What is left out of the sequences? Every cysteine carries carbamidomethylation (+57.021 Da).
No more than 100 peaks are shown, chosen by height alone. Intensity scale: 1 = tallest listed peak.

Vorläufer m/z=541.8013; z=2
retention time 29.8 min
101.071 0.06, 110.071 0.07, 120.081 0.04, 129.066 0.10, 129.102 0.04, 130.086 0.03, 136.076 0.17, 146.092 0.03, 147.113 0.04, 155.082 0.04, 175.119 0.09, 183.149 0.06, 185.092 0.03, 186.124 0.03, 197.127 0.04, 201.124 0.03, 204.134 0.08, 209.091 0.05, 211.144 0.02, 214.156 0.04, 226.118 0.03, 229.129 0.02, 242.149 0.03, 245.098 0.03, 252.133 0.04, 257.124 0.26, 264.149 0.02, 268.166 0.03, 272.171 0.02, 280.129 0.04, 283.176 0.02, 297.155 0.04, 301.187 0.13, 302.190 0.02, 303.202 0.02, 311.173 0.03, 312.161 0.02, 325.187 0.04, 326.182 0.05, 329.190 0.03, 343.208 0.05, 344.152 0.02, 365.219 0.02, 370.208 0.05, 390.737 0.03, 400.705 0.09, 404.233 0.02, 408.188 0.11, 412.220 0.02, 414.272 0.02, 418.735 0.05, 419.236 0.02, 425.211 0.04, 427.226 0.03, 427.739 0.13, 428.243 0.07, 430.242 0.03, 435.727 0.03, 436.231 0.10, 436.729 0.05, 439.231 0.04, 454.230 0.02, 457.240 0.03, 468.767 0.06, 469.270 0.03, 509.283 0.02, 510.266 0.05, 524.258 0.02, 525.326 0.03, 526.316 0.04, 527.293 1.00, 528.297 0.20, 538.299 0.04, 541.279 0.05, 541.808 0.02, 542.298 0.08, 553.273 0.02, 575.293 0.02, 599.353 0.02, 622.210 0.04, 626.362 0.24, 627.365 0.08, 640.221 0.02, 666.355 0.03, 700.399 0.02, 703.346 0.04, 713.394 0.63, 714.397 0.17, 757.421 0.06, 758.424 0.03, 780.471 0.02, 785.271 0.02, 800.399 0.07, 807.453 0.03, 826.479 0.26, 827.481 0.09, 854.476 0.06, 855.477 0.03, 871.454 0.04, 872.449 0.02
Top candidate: GAQLSVPSPAR
Probability correct: 99%
Chemical formula: C46H79N15O15
Calculated monoisotopic mass: 1081.5880 Da
Matched intensity: 56%
Bonds covered: 8 of 10
Observed mass: 1081.588 Da
Stretches of unproven order: G1-A2, P9-A10
Interpreted peaks: a2 = 101.07; b2 = 129.07; y1 = 175.12; int(PS) = 185.09; int(VP) = 197.13; int(LS) = 201.12; int(QL-CO) = 214.16; a3 = 229.13; int(QL) = 242.15; b3 = 257.12; y5 2+ = 264.15; y3-NH3 = 326.18; y3 = 343.21; b4 = 370.21; y4 = 430.24; b5-H2O = 439.23; b5 = 457.24; y9-H2O 2+ = 468.77; y9-H2O 2+ isotope = 469.27; y5-H2O = 509.28; y5-NH3 = 510.27; y5 = 527.29; y5 isotope = 528.30; b6-H2O = 538.30; y6 = 626.36; y6 isotope = 627.37; y7 = 713.39; y7 isotope = 714.40; y8 = 826.48; y8 isotope = 827.48

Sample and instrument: Conditions of this sample: run type: standard. Fragmented by HCD. Source: synthetic peptides.